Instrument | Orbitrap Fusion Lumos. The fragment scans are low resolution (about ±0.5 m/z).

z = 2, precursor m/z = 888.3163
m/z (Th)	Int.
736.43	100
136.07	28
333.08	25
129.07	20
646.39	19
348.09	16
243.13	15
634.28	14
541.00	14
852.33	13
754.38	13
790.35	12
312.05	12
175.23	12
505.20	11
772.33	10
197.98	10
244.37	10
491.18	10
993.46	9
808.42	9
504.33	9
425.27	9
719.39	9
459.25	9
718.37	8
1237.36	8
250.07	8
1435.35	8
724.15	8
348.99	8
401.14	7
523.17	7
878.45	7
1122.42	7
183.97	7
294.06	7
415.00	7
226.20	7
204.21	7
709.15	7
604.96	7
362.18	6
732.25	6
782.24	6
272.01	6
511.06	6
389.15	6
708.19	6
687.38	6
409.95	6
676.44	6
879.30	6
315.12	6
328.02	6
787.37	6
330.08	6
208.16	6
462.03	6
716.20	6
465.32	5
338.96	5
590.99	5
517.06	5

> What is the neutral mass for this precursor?
Neutral mass: 1774.618 Da; formula: (m/z − 1.00728) × 2.

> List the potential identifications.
{"NKS[Phospho]EDEDEDEGDASR": "99%"}

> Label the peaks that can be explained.
y1: 175.23
b2-NH3: 226.20
b2: 243.13
b3-H3PO4: 312.05
y3-H2O: 315.12
y3: 333.08
b3: 409.95
b8-H3PO4++: 465.32
y5: 505.20
a4: 511.06
y6: 634.28
y13-H3PO4++: 718.37
y7-NH3: 732.25
y14-H3PO4++: 782.24
y8: 878.45
y9: 993.46
y10: 1122.42
y11: 1237.36
y13-H3PO4: 1435.35

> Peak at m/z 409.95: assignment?
The peak at m/z 409.95 is b3: the first 3 residues (NKS), charge 1+.